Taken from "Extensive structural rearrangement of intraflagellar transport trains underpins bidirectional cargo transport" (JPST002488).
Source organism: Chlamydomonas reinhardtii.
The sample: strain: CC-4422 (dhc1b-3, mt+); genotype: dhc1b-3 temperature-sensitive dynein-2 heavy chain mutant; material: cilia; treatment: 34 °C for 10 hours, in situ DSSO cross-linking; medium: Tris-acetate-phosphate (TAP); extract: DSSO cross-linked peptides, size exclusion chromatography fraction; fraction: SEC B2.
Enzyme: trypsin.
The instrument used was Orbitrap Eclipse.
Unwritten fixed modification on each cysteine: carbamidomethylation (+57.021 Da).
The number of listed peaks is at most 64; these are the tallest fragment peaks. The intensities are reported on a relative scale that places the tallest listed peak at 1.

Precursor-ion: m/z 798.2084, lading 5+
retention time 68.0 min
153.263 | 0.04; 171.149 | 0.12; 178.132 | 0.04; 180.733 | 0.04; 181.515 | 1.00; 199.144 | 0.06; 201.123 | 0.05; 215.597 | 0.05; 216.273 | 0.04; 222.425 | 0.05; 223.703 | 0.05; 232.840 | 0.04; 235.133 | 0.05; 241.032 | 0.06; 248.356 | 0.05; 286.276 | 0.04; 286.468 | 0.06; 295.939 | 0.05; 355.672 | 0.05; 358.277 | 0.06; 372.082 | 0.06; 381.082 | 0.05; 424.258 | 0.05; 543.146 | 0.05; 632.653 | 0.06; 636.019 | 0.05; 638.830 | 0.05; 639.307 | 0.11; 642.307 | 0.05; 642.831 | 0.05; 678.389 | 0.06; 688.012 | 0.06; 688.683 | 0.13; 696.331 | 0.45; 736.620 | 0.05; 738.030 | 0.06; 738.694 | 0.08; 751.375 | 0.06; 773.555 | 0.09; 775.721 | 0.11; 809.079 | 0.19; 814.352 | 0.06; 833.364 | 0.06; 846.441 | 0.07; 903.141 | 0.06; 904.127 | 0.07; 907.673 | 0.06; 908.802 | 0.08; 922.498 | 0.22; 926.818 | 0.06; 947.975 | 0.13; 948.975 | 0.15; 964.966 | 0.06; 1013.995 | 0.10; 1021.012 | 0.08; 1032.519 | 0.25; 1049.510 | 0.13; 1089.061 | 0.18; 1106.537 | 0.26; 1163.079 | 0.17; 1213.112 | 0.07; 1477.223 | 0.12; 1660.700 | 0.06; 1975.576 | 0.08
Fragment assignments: {"y5+": 639.31, "y6+": 696.33, "y8+": 922.50, "b2+": 199.14, "b8+": 833.36, "b19++": 1014.00, "b20++": 1049.51, "b21++": 1106.54, "b21+++": 738.03, "b22++": 1163.08, "b22+++": 775.72, "b24+++": 846.44, "a2+": 171.15}
Plausible peptides: {"VVDTMTDAPRPTRAEATDVANLVLDGADGILLGSETFR": 0.90}
Modifications: none; Chemical formula: C170H280N48O60S; Theoretical neutral mass: 3986.0055 Da; Precursor error: +0.0 ppm; Matched intensity: 30%; Source protein: Pyruvate kinase (CHLRE_02g147900v5, A0A2K3E3L1); Observed mass: 3986.006 Da